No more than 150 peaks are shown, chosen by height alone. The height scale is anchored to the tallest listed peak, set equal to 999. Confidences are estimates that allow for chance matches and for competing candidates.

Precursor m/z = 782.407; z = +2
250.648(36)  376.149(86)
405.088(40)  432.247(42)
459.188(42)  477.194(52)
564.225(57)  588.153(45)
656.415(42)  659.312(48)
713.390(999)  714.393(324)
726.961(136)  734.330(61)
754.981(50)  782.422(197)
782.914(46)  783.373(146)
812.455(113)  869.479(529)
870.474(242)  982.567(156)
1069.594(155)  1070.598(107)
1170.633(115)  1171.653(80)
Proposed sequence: ETYTSLGVPSGPTVR [strong]
Modified residues: none
Explained intensity: 70%
Backbone bonds with an ion: 6 of 14
Neutral mass: 1562.799 Da
Residues the ladder does not order: E1-Y3, P9-R15
Annotated peaks:
713.390 y7
869.479 y9
714.393 y7 isotope
982.567 y10
1069.594 y11
1170.633 y12
812.455 y8
1070.598 y11 isotope
376.149 b3-H2O
734.330 b7-H2O
564.225 b5-H2O
477.194 b4-H2O

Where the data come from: Peptides were produced with trypsin as the protease. The peptides were measured on Orbitrap Exploris 480.